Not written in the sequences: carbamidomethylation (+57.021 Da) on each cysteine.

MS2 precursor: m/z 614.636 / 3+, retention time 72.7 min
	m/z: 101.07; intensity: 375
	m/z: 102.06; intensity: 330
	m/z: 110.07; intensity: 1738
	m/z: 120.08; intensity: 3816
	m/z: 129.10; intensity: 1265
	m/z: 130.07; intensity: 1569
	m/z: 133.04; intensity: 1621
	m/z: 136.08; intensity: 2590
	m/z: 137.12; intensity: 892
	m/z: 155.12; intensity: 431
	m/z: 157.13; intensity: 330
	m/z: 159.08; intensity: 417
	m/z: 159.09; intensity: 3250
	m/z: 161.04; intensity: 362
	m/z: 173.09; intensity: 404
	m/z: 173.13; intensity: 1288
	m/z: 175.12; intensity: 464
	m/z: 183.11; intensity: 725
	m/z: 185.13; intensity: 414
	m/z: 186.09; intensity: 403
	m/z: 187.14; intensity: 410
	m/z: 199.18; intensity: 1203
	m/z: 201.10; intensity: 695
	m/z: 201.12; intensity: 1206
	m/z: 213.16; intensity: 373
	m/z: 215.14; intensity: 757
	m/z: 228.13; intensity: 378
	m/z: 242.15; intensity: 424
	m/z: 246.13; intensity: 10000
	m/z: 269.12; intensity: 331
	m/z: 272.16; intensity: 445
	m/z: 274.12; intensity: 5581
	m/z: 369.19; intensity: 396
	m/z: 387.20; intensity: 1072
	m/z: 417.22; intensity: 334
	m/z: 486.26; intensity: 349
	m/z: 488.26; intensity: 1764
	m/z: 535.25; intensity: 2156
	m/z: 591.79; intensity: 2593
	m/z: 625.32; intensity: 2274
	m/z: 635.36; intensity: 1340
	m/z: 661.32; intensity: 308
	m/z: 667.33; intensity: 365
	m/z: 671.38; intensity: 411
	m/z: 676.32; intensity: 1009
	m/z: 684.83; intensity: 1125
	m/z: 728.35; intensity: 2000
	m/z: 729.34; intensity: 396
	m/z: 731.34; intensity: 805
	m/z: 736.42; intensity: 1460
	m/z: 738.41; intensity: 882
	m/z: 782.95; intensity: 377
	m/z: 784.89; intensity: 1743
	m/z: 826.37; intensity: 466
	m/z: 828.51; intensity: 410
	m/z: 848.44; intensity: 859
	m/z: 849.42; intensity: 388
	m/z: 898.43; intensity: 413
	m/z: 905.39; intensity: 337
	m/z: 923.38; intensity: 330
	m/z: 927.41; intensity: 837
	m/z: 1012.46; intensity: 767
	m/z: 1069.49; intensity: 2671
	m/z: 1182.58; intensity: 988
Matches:
1. CILSWLGNCLHANAGR 99%
PTMs: only the fixed ones | Theoretical neutral mass: 1840.8825 Da | Matched intensity: 64% | Cleavages seen: 12 of 15 | Protein: Ubiquitin conjugation factor E4 A (UBE4A, Q14139) | Taxon: Homo sapiens | Measured neutral mass: 1840.886 Da
Assigned peaks:
175.12,y1
417.22,y4
488.26,y5
625.32,y6
738.41,y7
898.43,y8
1012.46,y9
1069.49,y10
535.25,y10²⁺
1182.58,y11
591.79,y11²⁺
684.83,y12²⁺
728.35,y13²⁺
784.89,y14²⁺
274.12,b2
387.20,b3
676.32,y12-NH3²⁺
369.19,b3-H2O
133.04,a1
246.13,a2
173.13,int LS-CO
183.11,int LS-H2O
186.09,int AN
201.12,int LS
110.07,imm. H
159.09,imm. W

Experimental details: Sample origin: Homo sapiens. Experimental condition: extract: diGly (K-epsilon-GG) ubiquitin remnant enrichment; method: triplex SILAC (light/medium/heavy), basic reversed-phase fractionation, Q Exactive; silac mix: light DMSO, medium lenalidomide 1 uM, heavy lenalidomide 10 uM; fraction: 4. Precursors were fragmented using HCD.